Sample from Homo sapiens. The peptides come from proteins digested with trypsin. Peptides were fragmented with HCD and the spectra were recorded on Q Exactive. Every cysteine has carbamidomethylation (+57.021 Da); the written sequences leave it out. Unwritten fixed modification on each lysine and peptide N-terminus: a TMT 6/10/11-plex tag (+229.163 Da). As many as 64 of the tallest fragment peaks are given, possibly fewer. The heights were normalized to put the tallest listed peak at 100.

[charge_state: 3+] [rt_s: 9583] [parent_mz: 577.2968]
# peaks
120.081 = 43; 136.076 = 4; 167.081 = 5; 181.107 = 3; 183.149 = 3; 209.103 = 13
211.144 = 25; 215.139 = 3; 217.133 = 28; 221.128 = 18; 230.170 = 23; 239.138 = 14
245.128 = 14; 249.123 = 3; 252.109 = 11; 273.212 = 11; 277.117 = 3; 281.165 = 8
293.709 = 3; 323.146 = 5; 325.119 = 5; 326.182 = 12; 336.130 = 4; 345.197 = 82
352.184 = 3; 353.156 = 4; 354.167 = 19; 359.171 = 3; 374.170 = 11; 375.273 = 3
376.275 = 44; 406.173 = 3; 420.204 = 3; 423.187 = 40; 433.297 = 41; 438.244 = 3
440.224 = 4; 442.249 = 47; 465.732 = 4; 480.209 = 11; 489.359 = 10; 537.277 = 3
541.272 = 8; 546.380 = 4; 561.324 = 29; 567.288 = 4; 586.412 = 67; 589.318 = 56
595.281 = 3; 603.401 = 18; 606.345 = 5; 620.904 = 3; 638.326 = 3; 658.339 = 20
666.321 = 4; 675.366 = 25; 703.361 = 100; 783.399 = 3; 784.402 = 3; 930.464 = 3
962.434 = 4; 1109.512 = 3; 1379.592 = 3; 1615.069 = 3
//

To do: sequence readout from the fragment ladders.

For the precursor at m/z 577.2968 in charge state 3+, the neutral mass is 1728.869 Da.

Starting from water plus a proton (19.018), the y series reads from the C-terminus:
y ion 326.182: +307.164 = an unread stretch
y ion 440.224: +114.042 = N
y ion 541.272: +101.048 = T
y ion 783.399: +242.127 = possibly E + L/I (order not shown)
y ion 930.464: +147.065 = F
Interval from the last y ion to the full peptide (MH+): 799.41 = an unread stretch

With a proton (1.007) as the starting point, the b ladder from the N-terminus reads:
b1 345.197: +344.190 = D with the terminal +229.16
b2 442.249: +97.052 = P
b3 589.318: +147.069 = F
b4 703.361: +114.043 = N

The complement of y 930.464 lies 97.06 from b 703.361: P

Sequence with mass gaps: DPFNPF[242.127]TN[307.164].

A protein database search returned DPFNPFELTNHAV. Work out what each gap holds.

- EL: calculated 242.127, observed 242.127
- HAV: calculated 307.164, observed 307.164
Peptide mass: 1728.867 Da (calculated).

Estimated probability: 99%
Ions assigned:
- 120.081: imm. F
- 181.107: internal HA-CO
- 209.103: internal HA
- 215.139: internal LT
- 217.133: internal PF-CO
- 230.170: intact tag
- 245.128: internal PF
- 249.123: internal FE-CO
- 252.109: internal NH
- 277.117: internal FE
- 323.146: internal NHA
- 326.182: y3
- 345.197: b1
- 353.156: internal TNH
- 359.171: internal PFN
- 374.170: internal PFE
- 440.224: y4
- 442.249: b2
- 465.732: y8++
- 541.272: y5
- 561.324: a3
- 589.318: b3
- 675.366: a4
- 703.361: b4
- 783.399: y7
- 930.464: y8